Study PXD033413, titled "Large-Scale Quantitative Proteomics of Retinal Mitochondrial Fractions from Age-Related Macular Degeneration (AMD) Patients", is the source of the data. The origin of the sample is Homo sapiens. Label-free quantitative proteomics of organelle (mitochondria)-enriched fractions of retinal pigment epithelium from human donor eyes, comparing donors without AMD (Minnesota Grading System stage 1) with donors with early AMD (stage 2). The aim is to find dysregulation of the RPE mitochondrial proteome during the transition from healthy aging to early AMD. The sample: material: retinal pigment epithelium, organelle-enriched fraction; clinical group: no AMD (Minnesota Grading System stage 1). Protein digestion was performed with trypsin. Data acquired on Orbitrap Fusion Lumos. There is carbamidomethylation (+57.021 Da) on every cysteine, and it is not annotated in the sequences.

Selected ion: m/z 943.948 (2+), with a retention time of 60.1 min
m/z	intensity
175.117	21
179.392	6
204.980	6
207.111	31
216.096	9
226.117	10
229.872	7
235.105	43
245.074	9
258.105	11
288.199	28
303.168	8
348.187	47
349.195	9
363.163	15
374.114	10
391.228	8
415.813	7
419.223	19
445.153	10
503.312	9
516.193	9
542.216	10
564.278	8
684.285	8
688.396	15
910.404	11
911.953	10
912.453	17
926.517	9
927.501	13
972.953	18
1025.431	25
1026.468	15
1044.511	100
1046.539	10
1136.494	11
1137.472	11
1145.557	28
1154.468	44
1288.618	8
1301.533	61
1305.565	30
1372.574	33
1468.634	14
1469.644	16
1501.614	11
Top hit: AYLAYCTPGSDGQAATLK
Assignment confidence: 0.90
Modifications: only the fixed ones
Theoretical neutral mass: 1885.8880 Da
Backbone bonds with an ion: 7 of 17
Precursor neutral mass: 1885.881 Da
Residues the ladder does not order: A1-Y2, Y5-C6, P8-D11, G12-Q13, A14-K18
Peak assignments: 1044.511: y11, 348.187: b3, 235.105: b2, 207.111: a2, 1145.557: y12, 419.223: b4, 1469.644: y14 isotope, 688.396: y7, 1468.634: y14, 542.216: int PGSDGQ, 503.312: y5, 564.278: b5-H2O, 391.228: a4